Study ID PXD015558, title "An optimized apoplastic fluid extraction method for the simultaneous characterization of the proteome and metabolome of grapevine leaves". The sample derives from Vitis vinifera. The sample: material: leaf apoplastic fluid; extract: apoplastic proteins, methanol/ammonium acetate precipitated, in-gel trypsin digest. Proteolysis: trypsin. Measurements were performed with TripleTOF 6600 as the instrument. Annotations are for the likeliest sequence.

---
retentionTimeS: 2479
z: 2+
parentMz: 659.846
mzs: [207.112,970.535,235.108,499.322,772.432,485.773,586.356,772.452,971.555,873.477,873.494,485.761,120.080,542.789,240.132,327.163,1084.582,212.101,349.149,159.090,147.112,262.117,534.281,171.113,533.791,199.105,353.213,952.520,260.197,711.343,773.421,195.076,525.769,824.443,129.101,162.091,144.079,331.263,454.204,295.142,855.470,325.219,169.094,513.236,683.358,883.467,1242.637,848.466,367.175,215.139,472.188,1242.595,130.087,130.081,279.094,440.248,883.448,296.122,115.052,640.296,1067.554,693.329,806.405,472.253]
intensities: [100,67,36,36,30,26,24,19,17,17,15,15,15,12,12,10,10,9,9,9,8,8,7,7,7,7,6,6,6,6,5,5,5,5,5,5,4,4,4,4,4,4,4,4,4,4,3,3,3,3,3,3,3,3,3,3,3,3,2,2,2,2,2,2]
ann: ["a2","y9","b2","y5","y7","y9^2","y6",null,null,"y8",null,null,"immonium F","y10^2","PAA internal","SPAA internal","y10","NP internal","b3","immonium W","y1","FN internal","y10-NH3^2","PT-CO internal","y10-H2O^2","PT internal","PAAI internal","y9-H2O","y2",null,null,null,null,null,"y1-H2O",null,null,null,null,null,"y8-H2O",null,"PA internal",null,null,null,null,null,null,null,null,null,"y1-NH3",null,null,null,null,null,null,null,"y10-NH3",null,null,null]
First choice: SFNPTWSPAAIK
Confidence: high
Explained intensity: 74%; Backbone bonds with an ion: 8 of 11; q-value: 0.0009; Observed mass: 1317.677 Da; Stretches of unproven order: S1-F2, P8-A10